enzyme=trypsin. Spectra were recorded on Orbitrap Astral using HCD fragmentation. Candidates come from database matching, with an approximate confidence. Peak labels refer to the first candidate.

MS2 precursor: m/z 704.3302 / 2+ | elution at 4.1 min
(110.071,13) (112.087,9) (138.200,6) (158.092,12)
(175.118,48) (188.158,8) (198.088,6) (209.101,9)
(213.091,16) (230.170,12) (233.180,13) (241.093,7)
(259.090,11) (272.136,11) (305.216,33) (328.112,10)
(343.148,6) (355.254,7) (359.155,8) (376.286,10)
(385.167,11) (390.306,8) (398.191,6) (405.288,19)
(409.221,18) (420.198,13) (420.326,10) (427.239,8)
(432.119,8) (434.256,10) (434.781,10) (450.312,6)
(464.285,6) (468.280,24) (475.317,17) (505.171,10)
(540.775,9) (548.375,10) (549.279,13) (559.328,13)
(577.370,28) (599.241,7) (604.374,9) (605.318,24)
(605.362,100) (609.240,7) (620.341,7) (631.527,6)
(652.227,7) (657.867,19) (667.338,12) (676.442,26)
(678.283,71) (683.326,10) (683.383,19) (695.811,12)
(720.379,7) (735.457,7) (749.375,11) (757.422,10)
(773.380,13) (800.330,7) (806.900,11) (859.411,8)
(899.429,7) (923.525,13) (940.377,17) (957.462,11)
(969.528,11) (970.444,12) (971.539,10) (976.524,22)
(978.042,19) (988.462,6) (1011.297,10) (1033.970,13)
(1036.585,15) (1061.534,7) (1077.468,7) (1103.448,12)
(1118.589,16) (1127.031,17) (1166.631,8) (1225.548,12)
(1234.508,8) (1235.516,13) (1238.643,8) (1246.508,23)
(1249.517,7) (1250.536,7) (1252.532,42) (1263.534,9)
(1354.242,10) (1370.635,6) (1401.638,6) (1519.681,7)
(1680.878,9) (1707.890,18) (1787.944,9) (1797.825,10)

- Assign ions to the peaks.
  [(175.118, "y1 +R"), (420.198, "y3 +MN"), (678.283, "y5 +EE"), (940.377, "y7 +FD"), (468.280, "b1 +[TMTpro]-Y"), (859.411, "b4 +FDE"), (158.092, "y1-NH3"), (272.136, "y2-NH3"), (970.444, "b5-H2O"), (695.811, "prec-NH3^2"), (112.087, "immonium R-NH3")]

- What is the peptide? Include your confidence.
  [TMTpro]-YFDEEMNR, 95%

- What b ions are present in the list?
  b1 and b4.